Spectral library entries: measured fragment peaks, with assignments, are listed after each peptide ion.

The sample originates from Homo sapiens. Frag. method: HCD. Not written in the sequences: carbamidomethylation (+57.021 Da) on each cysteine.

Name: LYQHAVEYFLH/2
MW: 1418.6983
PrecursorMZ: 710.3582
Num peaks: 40
101.071 13 immonium Q
110.072 62 immonium H
120.081 29 immonium F
129.102 7
130.086 6
136.076 30 immonium Y
137.116 6
143.118 8 AV-CO internal
147.113 7
155.081 6
156.077 100 y1
171.113 6 AV internal
173.129 5
185.128 6
201.123 9 VE-CO internal
209.103 5 HA internal
221.104 5
229.118 8 VE internal
249.099 8
249.159 16 a2
251.149 10 y2-H2O
268.166 8
269.160 15 y2
277.153 5 b2
454.249 6
508.253 8 y8 2+
514.280 5 a4
542.270 5 b4
563.772 8 y9-NH3 2+
613.310 9 b5
708.333 5 y5
712.382 5 b6
807.401 6 y6
809.458 6
841.414 7 b7
852.378 7
878.441 11 y7
1004.483 8 b8
1015.506 9 y8
1151.552 7 b9
ID confidence: 0.99

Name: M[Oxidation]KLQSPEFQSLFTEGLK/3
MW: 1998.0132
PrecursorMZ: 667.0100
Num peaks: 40
101.071 19 immonium Q
110.072 21
120.081 100 immonium F
129.102 55 y1-H2O
130.086 13 y1-NH3
136.076 27
143.118 8
147.113 19 y1
157.134 12
159.092 9
159.112 12 y3 2+
169.097 8
171.076 7
173.129 17 SL-CO internal
175.119 21
185.092 7 SP internal
185.129 7
185.165 9
187.144 9
201.123 15 SL internal
215.139 7
227.102 15 PE internal
233.165 10
276.136 15 b2
317.218 15 y3
359.028 18
541.284 13
547.310 17 y5
604.311 8 b5
640.353 8
694.374 32 y6
765.405 8
771.393 11
807.463 10 y7
830.404 10 b7
894.490 25 y8
899.451 12
1005.526 7 y9-NH3
1046.518 18
1159.607 8
ID confidence: 0.99

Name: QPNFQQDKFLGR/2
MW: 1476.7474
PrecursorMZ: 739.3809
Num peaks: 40
110.071 13
120.080 22 immonium F
129.101 25
136.075 11
147.112 7
175.118 27 y1
180.112 9
181.096 11
195.075 29
208.107 38 b2-H2O
209.090 9 b2-NH3
212.102 24 PN internal
232.139 23 y2
233.162 4
234.122 15
252.096 9
323.133 47 b3-NH3
345.222 20 y3
387.165 7
442.204 22
470.202 12 b4-NH3
492.288 18 y4
569.797 12 y9 2+
620.385 43 y5
626.825 12 y10 2+
675.347 10 y11 2+
721.860 16
722.355 18
722.846 4
730.372 100 prec-H2O 2+
735.410 25 y6
840.352 10 b7-H2O
863.470 32 y7
923.449 6
940.553 10
974.497 12 y8-NH3
991.522 23 y8
1138.577 11
1252.638 28 y10
1253.622 9
ID confidence: 0.99

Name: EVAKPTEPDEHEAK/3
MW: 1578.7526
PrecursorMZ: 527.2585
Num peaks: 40
110.072 15 immonium H
129.103 100 y1-H2O
130.087 11 y1-NH3
136.076 73
147.113 20 y1
175.119 12
183.113 27
189.087 10
199.071 23
200.139 29 y2-H2O
201.124 40 a2
213.088 10
217.082 15
218.150 16 y2
223.108 13
234.145 10
247.083 19
328.151 12 PTE internal
413.191 67 y7 2+
431.156 12
459.257 71
463.721 26
484.254 11 y4
515.584 10
518.227 54
521.256 48 prec-H2O 3+
567.755 11 y10-H2O 2+
576.763 41 y10 2+
588.305 17
590.332 13
608.339 12 b6-H2O
613.290 13 y5
660.331 21
675.334 55
728.310 13
737.383 16 b7-H2O
789.375 18
825.373 56 y7
838.385 17
1152.520 13 y10
ID confidence: 0.99

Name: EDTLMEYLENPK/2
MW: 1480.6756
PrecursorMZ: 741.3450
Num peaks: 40
102.056 17 a1
120.081 31
129.103 19 y1-H2O
130.086 10 y1-NH3
136.076 25 immonium Y
147.113 23 y1
187.144 26 TL-CO internal
199.072 10
199.181 100
201.123 35
215.139 17 TL internal
217.082 18 a2
217.135 20
227.067 20 b2-H2O
227.175 93
229.118 26
244.166 46 y2
245.076 38 b2
254.150 18
299.062 20
328.114 53 b3-H2O
330.164 10 DTL internal
346.125 48 b3
358.209 34 y3
359.029 10
367.234 18
395.192 10
413.203 21
441.198 30 b4-H2O
487.251 18 y4
600.335 33 y5
763.399 59 y6
792.366 18
879.396 40
892.436 75 y7
992.472 18
1023.485 81 y8
1079.519 18
1136.572 25 y9
1150.548 30
ID confidence: 0.99